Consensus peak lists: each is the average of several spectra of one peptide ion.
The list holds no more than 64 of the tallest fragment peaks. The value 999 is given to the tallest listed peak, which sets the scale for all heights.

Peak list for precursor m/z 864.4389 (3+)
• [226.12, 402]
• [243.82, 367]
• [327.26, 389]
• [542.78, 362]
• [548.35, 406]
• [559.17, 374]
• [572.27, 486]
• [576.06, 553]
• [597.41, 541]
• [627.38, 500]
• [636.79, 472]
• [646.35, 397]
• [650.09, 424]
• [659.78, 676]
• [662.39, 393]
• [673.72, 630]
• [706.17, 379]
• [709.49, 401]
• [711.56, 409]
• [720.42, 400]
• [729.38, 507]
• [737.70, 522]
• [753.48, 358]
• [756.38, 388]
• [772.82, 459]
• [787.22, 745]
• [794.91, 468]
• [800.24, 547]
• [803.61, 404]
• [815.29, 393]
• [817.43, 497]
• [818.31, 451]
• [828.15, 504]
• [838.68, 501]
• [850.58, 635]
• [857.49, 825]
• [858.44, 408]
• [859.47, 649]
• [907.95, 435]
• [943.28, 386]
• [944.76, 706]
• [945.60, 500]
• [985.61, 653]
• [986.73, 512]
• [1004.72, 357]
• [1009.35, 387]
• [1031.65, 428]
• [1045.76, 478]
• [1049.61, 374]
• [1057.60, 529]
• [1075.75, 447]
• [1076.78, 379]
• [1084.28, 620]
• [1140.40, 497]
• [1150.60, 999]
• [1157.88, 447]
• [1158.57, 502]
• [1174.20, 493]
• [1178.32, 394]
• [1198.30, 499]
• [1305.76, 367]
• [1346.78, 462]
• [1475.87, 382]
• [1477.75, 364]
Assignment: VINDN[+0.9840]FGIIEGLM[+15.9949]TTVHATTATQK [80%]; or VIN[+0.9840]DNFGIIEGLM[+15.9949]TTVHATTATQK [20%]
Positional isomers that this scan does not fully resolve.
Marked peaks, taking the likeliest candidate: b3 (327.26) | y5 (548.35) | y7 (720.42) | y8 (857.49) | y8 isotope (858.44) | y16++ (859.47) | y18++ (944.76) | y10 (1057.60) | y20++ (1075.75) | y11 (1158.57) | y12 (1305.76) | y14 (1475.87)

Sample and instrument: Species: Escherichia coli. For these spectra the fragmentation method was HCD. Low-resolution MS/MS; allow 0.5 m/z on fragment masses.